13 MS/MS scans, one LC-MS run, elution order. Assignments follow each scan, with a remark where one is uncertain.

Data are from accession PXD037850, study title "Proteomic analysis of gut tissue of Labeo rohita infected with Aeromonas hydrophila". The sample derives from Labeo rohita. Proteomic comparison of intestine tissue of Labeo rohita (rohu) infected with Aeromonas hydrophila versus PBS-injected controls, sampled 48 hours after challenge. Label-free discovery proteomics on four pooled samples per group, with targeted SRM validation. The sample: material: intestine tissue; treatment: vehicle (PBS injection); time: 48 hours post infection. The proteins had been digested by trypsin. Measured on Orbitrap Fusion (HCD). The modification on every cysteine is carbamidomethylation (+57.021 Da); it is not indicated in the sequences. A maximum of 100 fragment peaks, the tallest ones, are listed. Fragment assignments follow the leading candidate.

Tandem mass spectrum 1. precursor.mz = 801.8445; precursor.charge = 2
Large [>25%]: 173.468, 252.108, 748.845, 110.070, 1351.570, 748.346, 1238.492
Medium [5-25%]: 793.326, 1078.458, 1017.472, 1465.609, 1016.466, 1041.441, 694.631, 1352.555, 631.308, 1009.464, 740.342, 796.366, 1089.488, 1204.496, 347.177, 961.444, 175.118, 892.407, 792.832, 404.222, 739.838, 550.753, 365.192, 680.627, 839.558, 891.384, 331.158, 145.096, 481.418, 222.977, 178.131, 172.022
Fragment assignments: {"imm(H)": 110.070, "y1": 175.118, "b2": 252.108, "b3-H2O": 347.177, "b3": 365.192, "y3": 404.222, "prec-H2O++": 792.832, "prec-NH3++": 793.326, "y9": 1078.458, "y10": 1238.492, "y11": 1351.570, "y12": 1465.609}
Proposed peptides: {"HNLCGETEEEQTR": "almost certain, 99%"}
Intensity explained: 38% | Precursor neutral mass: 1601.674 Da

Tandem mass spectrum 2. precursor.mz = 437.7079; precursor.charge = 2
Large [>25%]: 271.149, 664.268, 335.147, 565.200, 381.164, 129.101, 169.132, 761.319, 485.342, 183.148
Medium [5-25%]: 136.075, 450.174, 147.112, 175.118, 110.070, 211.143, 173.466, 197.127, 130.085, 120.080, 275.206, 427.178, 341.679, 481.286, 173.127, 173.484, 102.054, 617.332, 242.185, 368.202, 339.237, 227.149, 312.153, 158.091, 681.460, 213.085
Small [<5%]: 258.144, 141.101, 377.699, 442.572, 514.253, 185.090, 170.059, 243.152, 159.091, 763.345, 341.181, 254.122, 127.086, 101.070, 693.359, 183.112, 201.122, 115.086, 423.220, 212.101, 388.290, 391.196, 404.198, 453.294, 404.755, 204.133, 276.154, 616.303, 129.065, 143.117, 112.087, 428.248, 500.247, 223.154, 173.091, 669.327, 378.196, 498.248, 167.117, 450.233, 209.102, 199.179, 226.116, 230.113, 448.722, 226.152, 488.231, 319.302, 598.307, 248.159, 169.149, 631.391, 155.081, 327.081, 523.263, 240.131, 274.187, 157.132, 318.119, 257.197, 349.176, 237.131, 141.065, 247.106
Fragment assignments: {"imm(R-NH3)": 112.087, "y1-NH3": 158.091, "y1": 175.118, "a2": 183.148, "b2": 211.143, "internal PVD": 312.153, "y2-NH3": 318.119, "y2": 335.147, "y6++": 381.164, "internal PVDD": 427.178, "y3": 450.174, "y4": 565.200, "y5": 664.268, "y6": 761.319}
Proposed peptides: {"LPVDDCR": "almost certain, 99%"}
Intensity explained: 40% | Precursor neutral mass: 873.401 Da

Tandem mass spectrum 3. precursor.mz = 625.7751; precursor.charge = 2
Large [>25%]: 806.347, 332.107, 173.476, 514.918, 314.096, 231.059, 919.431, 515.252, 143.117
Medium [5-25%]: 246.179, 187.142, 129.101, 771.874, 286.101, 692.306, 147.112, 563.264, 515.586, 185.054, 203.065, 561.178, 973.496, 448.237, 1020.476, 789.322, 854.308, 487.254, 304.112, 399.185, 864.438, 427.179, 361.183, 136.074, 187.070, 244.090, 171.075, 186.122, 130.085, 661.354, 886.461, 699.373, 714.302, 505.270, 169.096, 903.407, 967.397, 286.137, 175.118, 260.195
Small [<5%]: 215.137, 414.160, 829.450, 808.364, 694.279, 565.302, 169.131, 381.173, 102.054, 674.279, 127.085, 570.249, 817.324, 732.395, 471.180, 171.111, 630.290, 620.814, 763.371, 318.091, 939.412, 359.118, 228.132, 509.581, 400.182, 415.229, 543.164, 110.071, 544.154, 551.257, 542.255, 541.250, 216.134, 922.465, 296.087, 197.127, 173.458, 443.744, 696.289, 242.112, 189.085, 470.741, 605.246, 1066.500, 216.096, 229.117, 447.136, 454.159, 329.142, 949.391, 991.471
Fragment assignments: {"imm(E)": 102.054, "y1-H2O": 129.101, "y1-NH3": 130.085, "y1": 147.112, "a2": 203.065, "b2": 231.059, "y2": 246.179, "a3": 304.112, "b3-H2O": 314.096, "internal DSD": 318.091, "b3": 332.107, "internal NED": 359.118, "b4-H2O": 427.179, "internal EDSD": 447.136, "y4": 448.237, "y5": 563.264, "y6": 692.306, "y7-NH3": 789.322, "y7": 806.347, "y8": 919.431, "y9": 1020.476}
Proposed peptides: {"DDTINEDSDVK": "almost certain, 99%"}
Intensity explained: 43% | Precursor neutral mass: 1249.536 Da

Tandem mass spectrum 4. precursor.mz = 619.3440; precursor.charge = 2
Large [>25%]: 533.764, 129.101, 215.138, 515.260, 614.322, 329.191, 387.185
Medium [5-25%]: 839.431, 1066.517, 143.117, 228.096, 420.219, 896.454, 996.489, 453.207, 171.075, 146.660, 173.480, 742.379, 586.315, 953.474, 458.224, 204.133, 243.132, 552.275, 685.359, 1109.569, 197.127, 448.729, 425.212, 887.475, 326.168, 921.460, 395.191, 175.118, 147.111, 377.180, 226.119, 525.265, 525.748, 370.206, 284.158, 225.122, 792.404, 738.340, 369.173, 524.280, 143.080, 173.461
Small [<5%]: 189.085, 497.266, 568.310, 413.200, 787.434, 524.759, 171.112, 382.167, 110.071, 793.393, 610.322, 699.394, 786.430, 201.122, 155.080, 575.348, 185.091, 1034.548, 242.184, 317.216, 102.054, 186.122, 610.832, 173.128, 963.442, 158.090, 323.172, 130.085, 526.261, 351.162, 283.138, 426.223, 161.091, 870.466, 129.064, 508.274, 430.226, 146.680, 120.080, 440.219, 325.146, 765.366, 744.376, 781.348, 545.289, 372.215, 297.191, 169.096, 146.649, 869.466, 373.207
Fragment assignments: {"imm(E)": 102.054, "imm(F)": 120.080, "y1-H2O": 129.101, "y1-NH3": 130.085, "y1": 147.111, "y2-H2O": 186.122, "y2": 204.133, "b2": 242.184, "y3": 317.216, "prec-NH3++": 610.832, "y8": 792.404, "b9": 921.460, "y10": 996.489, "b10": 1034.548, "y11": 1109.569}
Proposed peptides: {"KLGFTGSTEIGK": "highly likely, 90%"}
Intensity explained: 14% | Precursor neutral mass: 1236.673 Da

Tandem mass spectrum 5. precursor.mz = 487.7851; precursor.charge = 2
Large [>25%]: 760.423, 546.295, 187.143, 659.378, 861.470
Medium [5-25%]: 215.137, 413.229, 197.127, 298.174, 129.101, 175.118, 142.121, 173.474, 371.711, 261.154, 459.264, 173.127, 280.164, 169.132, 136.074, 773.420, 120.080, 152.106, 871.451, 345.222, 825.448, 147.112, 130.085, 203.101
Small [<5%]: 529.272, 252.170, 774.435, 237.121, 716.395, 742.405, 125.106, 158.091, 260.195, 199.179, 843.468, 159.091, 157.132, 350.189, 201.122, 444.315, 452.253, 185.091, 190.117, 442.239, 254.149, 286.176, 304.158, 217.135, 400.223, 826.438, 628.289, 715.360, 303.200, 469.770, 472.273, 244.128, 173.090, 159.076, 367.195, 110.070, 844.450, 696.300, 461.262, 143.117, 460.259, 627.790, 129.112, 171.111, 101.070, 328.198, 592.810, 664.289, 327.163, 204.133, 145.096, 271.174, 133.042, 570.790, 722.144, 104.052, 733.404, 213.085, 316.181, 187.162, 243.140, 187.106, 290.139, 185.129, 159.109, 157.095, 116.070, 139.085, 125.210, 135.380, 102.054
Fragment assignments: {"imm(R)": 129.112, "internal GL-CO": 143.117, "y1-NH3": 158.091, "internal GL": 171.111, "internal LS-CO": 173.127, "y1": 175.118, "internal TT-H2O": 185.091, "a2": 187.143, "b2-H2O": 197.127, "internal LS": 201.122, "internal TT": 203.101, "b2": 215.137, "y2-NH3": 271.174, "b3-H2O": 298.174, "b3": 316.181, "y3-NH3": 328.198, "y3": 345.222, "y7-H2O++": 371.711, "y4-NH3": 442.239, "y4": 459.264, "y5-NH3": 529.272, "y5": 546.295, "y6": 659.378, "y7": 760.423, "y8-H2O": 843.468, "y8-NH3": 844.450, "y8": 861.470}
Proposed peptides: {"LTTLSNGLR": "almost certain, 99%"}
Intensity explained: 62% | Precursor neutral mass: 973.556 Da

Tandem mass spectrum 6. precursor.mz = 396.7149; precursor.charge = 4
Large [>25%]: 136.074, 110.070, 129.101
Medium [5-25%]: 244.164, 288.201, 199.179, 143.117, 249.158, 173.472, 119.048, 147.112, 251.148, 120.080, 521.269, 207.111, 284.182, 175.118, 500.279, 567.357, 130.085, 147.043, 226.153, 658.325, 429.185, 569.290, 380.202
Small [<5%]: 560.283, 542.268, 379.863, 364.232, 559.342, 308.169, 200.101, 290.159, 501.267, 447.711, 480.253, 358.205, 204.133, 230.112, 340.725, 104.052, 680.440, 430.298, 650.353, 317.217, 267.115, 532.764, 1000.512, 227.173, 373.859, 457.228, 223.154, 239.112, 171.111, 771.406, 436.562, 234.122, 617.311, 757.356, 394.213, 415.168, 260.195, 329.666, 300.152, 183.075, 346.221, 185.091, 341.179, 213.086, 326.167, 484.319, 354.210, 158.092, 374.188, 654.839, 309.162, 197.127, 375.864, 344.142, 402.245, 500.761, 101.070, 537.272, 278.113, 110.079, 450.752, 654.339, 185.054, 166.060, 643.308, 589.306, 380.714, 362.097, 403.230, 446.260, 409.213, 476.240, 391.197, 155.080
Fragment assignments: {"imm(Q)": 101.070, "imm(H)": 110.070, "y1-H2O": 129.101, "y1-NH3": 130.085, "imm(Y)": 136.074, "internal LG-CO": 143.117, "y1": 147.112, "internal LG": 171.111, "internal LH-CO": 223.154, "y2-H2O": 226.153, "internal TQ": 230.112, "internal HT": 239.112, "y2": 244.164, "a2": 249.158, "internal LH": 251.148, "internal YN": 278.113, "internal GLH": 308.169, "y5++": 329.666, "y3-NH3": 341.179, "y3": 358.205, "y9+++": 379.863, "internal GLHT": 409.213, "internal HYN": 415.168, "y11+++": 436.562, "internal LHTQ": 480.253, "y8++": 500.761, "y4": 521.269, "internal QLHY": 542.268, "y9-H2O++": 560.283, "y9++": 569.290, "y10-NH3++": 617.311, "y11++": 654.339, "y11++ 13C": 654.839, "y5": 658.325, "y6": 771.406, "y8": 1000.512}
Proposed peptides: {"YLGLHTQLHYNPK": "almost certain, 99%"}
Intensity explained: 59% | Precursor neutral mass: 1582.830 Da

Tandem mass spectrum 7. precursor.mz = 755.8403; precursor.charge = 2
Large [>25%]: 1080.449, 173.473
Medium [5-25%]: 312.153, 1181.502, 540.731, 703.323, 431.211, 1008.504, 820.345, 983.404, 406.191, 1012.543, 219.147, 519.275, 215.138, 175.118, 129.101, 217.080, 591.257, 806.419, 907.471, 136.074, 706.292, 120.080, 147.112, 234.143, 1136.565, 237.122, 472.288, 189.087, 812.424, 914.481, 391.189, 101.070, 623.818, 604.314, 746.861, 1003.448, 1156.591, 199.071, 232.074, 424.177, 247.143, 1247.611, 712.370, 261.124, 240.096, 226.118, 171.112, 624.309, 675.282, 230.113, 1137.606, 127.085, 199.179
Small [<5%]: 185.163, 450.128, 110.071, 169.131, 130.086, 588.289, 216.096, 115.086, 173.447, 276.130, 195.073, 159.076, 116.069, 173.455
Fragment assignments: {"imm(Y)": 136.074, "y1": 175.118, "a2": 189.087, "b2-H2O": 199.071, "b2": 217.080, "b3-H2O": 312.153, "y3": 391.189, "b4": 431.211, "y9++": 540.731, "y10++": 591.257, "y6": 706.292, "y7": 820.345, "y8": 983.404, "y9": 1080.449, "y10": 1181.502}
Proposed peptides: {"DTITPYNAEDSER": "almost certain, 99%"}
Intensity explained: 38% | Precursor neutral mass: 1509.666 Da

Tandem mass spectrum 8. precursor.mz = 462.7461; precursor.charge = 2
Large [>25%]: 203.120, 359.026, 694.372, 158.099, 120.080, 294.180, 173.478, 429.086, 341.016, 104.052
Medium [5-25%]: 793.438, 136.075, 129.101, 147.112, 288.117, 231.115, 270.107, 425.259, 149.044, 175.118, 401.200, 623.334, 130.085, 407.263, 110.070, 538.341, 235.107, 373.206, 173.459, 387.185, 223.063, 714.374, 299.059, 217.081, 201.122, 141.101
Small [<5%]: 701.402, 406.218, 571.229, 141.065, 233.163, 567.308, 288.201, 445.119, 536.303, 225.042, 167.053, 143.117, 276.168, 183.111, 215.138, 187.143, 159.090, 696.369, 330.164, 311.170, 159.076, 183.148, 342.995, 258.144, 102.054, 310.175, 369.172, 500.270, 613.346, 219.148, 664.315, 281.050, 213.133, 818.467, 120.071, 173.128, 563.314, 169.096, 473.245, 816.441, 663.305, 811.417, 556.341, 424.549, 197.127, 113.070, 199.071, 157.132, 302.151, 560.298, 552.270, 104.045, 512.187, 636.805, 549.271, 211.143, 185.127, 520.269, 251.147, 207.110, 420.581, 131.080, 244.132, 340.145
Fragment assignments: {"imm(E)": 102.054, "imm(M)": 104.052, "imm(F)": 120.080, "y1-H2O": 129.101, "y1-NH3": 130.085, "y1": 147.112, "a2": 203.120, "b2": 231.115, "internal VAS": 258.144, "internal ASE-H2O": 270.107, "y2-H2O": 276.168, "internal ASE": 288.117, "y2": 294.180, "b3": 302.151, "internal SEI": 330.164, "internal VASE": 387.185, "internal ASEI": 401.200, "y3": 407.263, "y4": 536.303, "y5": 623.334, "y6": 694.372, "y7": 793.438}
Proposed peptides: {"MVASEIFK": "almost certain, 99%"}
Intensity explained: 46% | Precursor neutral mass: 923.478 Da

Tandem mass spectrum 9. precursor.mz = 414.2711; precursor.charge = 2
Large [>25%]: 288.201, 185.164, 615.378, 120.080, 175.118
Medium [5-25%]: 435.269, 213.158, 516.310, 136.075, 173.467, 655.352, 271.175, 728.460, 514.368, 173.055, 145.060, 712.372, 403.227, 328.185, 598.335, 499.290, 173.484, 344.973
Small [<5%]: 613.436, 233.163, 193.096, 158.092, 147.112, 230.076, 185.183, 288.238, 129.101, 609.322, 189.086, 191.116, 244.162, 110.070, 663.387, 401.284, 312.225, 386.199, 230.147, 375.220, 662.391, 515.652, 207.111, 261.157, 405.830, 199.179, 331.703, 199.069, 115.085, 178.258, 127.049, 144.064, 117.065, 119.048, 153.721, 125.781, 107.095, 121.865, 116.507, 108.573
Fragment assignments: {"y1-NH3": 158.092, "y1": 175.118, "a2": 185.164, "b2": 213.158, "y2-NH3": 271.175, "y2": 288.201, "b3": 312.225, "internal VLD": 328.185, "y3-NH3": 386.199, "y3": 403.227, "y4": 516.310, "y5": 615.378, "y6": 728.460}
Proposed peptides: {"VIVLDIR": "almost certain, 99%"}
Intensity explained: 59% | Precursor neutral mass: 826.528 Da

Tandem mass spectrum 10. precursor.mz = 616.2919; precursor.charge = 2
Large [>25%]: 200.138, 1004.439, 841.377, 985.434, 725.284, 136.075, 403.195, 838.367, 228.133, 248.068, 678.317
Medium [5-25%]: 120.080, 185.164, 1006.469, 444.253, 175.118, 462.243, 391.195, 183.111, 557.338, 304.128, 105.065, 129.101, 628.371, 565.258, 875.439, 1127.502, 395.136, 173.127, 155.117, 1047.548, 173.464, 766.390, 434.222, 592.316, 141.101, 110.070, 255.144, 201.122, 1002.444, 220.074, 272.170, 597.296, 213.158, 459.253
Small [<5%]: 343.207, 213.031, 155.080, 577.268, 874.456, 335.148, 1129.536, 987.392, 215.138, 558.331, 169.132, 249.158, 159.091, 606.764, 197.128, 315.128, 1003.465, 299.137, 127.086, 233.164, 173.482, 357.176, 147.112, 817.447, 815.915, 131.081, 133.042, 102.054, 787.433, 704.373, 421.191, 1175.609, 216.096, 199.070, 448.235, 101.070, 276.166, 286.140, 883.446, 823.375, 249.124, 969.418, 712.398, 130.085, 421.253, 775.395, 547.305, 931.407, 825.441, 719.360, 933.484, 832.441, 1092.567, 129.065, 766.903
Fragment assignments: {"imm(Y)": 136.075, "imm(W)": 159.091, "y1": 175.118, "a2": 200.138, "b2": 228.133, "y2": 276.166, "b3": 391.195, "y6++": 421.191, "y3": 462.243, "y4": 577.268, "y5": 678.317, "y6-H2O": 823.375, "y6": 841.377, "y7": 1004.439}
Proposed peptides: {"NLYYTDWTR": "almost certain, 99%"}
Intensity explained: 36% | Precursor neutral mass: 1230.569 Da
Apparently also in the isolation window: SCFLCMVCR, 2+, precursor 616.76. Ions: b2 248.068, y2 335.148, b3 395.136, y4 565.258, y5 725.284, y6 838.367, y7 985.434

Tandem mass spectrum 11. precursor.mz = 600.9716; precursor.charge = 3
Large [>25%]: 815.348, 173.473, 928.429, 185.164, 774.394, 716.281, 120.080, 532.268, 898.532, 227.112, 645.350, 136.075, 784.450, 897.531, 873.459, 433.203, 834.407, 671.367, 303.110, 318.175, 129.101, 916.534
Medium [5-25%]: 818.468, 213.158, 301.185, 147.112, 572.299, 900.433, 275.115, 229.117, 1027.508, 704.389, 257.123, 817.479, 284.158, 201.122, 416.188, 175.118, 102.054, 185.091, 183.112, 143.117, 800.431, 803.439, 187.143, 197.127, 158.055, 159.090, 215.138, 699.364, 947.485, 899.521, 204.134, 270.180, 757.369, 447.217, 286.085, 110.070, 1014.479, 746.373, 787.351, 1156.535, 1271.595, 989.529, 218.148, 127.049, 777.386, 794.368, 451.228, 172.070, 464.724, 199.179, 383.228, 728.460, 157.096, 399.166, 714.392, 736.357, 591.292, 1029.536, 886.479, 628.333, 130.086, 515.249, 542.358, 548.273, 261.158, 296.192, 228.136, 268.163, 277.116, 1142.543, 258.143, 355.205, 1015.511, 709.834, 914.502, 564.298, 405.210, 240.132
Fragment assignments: {"a1": 102.054, "y1-H2O": 129.101, "y1-NH3": 130.086, "y1": 147.112, "y2": 204.134, "y3": 318.175, "b7-H2O++": 399.166, "y4": 433.203, "b8++": 464.724, "y5-NH3": 515.249, "y5": 532.268, "y6-NH3": 628.333, "y6": 645.350, "b6": 716.281, "y7-NH3": 757.369, "y7": 774.394, "a7": 787.351, "b7": 815.348, "y8": 873.459, "a8": 900.433, "b8": 928.429, "b9": 1027.508, "b10": 1156.535}
Proposed peptides: {"EERGDEVLVELVDNGK": "almost certain, 99%"}
Intensity explained: 33% | Precursor neutral mass: 1799.893 Da

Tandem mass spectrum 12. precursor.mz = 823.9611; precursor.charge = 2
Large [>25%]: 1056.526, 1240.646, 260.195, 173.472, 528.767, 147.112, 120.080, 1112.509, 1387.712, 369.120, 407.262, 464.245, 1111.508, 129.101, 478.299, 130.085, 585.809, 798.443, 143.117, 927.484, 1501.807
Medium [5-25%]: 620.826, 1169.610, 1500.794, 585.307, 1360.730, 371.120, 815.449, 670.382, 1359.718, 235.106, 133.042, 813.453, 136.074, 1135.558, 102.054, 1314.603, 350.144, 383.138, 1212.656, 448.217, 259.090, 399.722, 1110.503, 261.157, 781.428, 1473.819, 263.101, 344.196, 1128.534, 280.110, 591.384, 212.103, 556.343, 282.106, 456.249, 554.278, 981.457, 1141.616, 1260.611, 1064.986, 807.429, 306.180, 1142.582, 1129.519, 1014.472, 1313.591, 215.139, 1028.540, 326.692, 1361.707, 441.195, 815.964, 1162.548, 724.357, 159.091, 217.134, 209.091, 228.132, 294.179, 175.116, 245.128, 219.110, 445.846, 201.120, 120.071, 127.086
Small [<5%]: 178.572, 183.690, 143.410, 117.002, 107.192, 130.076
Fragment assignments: {"imm(F)": 120.080, "y1-H2O": 129.101, "y1-NH3": 130.085, "imm(Y)": 136.074, "y1": 147.112, "b2": 215.139, "y2": 260.195, "b3-H2O": 344.196, "y3": 407.262, "y4": 478.299, "b10++": 585.307, "b10++ 13C": 585.809, "b11++": 620.826, "prec-NH3++": 815.449, "a10": 1141.616, "b10": 1169.610, "a11": 1212.656, "b11": 1240.646, "a12": 1359.718, "a12 13C": 1360.730, "b12": 1387.712, "b13": 1500.794, "b13 13C": 1501.807}
Proposed peptides: {"TIFSNYTKLTAFIK": "more likely than not, 80%", "TIFSNYTKTLAFIK": "less likely, 10%"}
Precursor neutral mass: 1645.908 Da

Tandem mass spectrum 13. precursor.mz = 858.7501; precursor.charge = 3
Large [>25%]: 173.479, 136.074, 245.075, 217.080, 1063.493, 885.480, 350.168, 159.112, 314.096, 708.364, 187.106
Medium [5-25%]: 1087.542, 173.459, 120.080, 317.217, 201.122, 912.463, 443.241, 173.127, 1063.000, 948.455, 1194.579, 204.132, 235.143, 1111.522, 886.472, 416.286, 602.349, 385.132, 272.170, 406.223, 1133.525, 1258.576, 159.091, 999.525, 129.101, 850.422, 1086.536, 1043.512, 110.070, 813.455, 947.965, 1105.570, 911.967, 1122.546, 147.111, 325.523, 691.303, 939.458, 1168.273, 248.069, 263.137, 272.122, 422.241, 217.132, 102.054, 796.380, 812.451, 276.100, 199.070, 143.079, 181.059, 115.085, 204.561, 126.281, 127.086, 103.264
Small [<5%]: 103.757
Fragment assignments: {"imm(E)": 102.054, "imm(H)": 110.070, "y1-H2O": 129.101, "imm(Y)": 136.074, "y1": 147.111, "imm(W)": 159.091, "y3++": 159.112, "y2-NH3": 187.106, "y2": 204.132, "a2": 217.080, "b2": 245.075, "b3-H2O": 314.096, "y3": 317.217, "internal SYV": 350.168, "b4-H2O": 385.132, "y4": 416.286, "y8++": 443.241, "y6": 602.349, "y8": 885.480, "y17++": 911.967, "y17++ 13C": 912.463, "y9": 999.525, "y20++": 1086.536}
Proposed peptides: {"DESASYVAWGHSSVVNPWGEVIGK": "highly likely, 90%"}
Intensity explained: 44% | Precursor neutral mass: 2573.228 Da